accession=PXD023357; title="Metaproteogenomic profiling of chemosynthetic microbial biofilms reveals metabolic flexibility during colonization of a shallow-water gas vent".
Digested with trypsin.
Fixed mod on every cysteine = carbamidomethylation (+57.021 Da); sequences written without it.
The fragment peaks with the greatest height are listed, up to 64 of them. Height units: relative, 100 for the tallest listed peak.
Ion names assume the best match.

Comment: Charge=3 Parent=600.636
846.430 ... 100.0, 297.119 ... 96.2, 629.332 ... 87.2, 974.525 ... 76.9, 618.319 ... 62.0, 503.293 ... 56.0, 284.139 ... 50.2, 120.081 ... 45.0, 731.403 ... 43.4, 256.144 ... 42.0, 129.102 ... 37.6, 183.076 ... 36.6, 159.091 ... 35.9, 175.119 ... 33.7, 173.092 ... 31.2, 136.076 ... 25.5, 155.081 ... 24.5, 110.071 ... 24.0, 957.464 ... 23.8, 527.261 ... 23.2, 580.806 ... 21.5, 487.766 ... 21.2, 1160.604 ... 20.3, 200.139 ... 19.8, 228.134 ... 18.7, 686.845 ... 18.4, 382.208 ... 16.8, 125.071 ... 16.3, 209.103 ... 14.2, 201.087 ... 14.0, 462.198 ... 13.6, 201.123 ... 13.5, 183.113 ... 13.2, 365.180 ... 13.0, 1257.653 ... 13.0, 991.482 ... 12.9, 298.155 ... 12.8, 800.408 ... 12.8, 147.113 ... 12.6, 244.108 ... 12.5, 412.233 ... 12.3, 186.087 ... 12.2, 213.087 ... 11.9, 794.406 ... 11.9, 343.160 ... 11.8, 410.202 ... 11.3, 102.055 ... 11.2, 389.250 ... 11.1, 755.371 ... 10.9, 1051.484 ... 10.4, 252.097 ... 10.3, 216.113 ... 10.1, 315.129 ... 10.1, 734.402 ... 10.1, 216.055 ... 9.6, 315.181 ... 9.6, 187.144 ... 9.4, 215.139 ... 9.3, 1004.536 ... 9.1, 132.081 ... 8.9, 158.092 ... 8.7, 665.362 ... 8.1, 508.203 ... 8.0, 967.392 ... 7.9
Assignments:
y7	846.430
b3-H2O	297.119
y10(2+)	629.332
y8	974.525
y5	618.319
y4	503.293
int PW	284.139
y6	731.403
int PW-CO	256.144
b2-H2O	183.076
imm(W)	159.091
y1	175.119
a2	173.092
int DPWK	527.261
y9(2+)	580.806
y8(2+)	487.766
y9	1160.604
int NL-CO	200.139
int NL	228.134
y11(2+)	686.845
b2	201.087
y10	1257.653
y13(2+)	800.408
int PWK	412.233
int AN	186.087
int DP	213.087
int NLD	343.160
b4-H2O	410.202
a1	102.055
y3	389.250
int PWKDID	755.371
b9-H2O	1051.484
b3	315.129
int WK	315.181
int TL-CO	187.144
int TL	215.139
y1-NH3	158.092
Leading candidate: EANLDPWKDIDNTLR, high
Modifications: none
Intensity explained: 72%
Order not shown by the fragments: E1-A2, T13-L14